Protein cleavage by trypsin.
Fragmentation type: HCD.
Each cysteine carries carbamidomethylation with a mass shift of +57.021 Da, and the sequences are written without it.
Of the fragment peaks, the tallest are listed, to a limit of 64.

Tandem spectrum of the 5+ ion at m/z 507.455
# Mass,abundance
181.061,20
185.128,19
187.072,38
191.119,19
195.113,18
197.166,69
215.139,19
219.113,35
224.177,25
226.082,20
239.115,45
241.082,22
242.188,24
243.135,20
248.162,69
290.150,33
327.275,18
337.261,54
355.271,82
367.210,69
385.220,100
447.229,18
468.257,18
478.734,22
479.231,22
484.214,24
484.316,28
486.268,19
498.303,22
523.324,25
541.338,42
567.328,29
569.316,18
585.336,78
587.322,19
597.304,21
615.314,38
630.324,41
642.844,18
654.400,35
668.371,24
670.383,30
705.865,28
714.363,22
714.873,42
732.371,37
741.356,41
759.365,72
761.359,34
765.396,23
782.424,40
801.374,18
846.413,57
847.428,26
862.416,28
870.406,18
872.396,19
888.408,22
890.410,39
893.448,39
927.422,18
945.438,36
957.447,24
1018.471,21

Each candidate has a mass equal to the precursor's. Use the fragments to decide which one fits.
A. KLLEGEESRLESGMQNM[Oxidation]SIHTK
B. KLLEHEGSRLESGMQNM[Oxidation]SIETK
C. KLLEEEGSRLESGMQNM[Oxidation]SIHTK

It is A, KLLEGEESRLESGMQNM[Oxidation]SIHTK.

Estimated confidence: 99%
Fragment matches: 187.07 [internal EG]; 215.14 [internal LE-CO]; 224.18 [b2-H2O]; 239.12 [internal HT]; 242.19 [b2]; 243.14 [internal LE]; 248.16 [y2]; 327.28 [a3]; 337.26 [b3-H2O]; 355.27 [b3]; 367.21 [y3-H2O]; 385.22 [y3]; 478.73 [y8-H2O^2+]; 479.23 [y8-NH3^2+]; 484.32 [b4]; 486.27 [internal ESRL]; 498.30 [y4]; 523.32 [b5-H2O]; 541.34 [b5]; 567.33 [y5-H2O]; 569.32 [b10-H2O^2+]; 585.34 [y5]; 642.84 [b11^2+]; 668.37 [y6-CH4SO]; 670.38 [b6]; 705.87 [b13-H2O^2+]; 714.36 [y6-H2O]; 714.87 [b13^2+]; 732.37 [y6]; 846.41 [y7]; 957.45 [y8-NH3]; 1018.47 [b18^2+]